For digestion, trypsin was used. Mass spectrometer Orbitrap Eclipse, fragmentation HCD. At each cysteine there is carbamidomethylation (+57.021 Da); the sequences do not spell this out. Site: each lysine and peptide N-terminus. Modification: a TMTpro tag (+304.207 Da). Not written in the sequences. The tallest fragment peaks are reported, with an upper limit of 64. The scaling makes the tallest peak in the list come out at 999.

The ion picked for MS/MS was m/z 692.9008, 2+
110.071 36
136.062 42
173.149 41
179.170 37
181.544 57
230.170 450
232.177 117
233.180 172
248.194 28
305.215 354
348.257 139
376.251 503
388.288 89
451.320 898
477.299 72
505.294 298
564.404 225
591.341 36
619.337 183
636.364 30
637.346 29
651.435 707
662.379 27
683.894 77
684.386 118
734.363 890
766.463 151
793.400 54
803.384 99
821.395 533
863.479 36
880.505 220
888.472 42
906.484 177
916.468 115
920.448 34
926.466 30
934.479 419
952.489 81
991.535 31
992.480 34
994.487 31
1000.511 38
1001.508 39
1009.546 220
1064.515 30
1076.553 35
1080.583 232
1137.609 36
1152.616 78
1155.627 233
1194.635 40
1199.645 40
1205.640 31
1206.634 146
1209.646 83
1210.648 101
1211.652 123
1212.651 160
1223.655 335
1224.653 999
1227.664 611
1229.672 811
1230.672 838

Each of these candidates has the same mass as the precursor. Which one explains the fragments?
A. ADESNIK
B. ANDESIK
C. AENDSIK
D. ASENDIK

Candidate C. Matches among the b and y ions: 6 for A, 8 for B, 12 for C and 6 for D.

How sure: high, 99%
Fragment ions: 451.320 y1, 564.404 y2, 651.435 y3, 766.463 y4, 880.505 y5, 1009.546 y6, 376.251 b1, 505.294 b2, 619.337 b3, 734.363 b4, 821.395 b5, 934.479 b6, 863.479 y5-NH3, 991.535 y6-H2O, 803.384 b5-H2O, 916.468 b6-H2O, 348.257 a1, 477.299 a2, 591.341 a3, 793.400 a5, 906.484 a6, 683.894 p-H2O++, 684.386 p-NH3++, 305.215 cleaved tag